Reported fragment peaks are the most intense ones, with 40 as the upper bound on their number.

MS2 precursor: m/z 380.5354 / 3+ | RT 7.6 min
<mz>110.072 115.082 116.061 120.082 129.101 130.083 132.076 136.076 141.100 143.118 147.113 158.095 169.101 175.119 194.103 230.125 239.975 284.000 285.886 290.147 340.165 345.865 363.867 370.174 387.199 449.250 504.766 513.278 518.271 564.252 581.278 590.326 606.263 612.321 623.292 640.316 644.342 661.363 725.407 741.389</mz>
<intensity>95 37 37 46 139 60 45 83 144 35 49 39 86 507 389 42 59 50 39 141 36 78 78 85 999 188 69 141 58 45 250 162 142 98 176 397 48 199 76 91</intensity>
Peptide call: NNR[Methyl]PSGIPDR
P(correct): 0.75
Observed mass: 1138.584 Da
Interpreted peaks: 158.095 is y1-NH3, 175.119 is y1, 194.103 is y3++, 290.147 is y2, 370.174 is y3-NH3, 387.199 is y3, 504.766 is y9-NH3++, 513.278 is y9++, 612.321 is a6, 623.292 is b6-NH3, 640.316 is b6, 644.342 is y6, 741.389 is y7

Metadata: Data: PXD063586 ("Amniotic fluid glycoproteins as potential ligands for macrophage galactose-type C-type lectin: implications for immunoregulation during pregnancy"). Species of origin: Homo sapiens. Experimental condition: material: amniotic fluid. The digesting enzyme was trypsin. Instrument of acquisition: Orbitrap Exploris 480.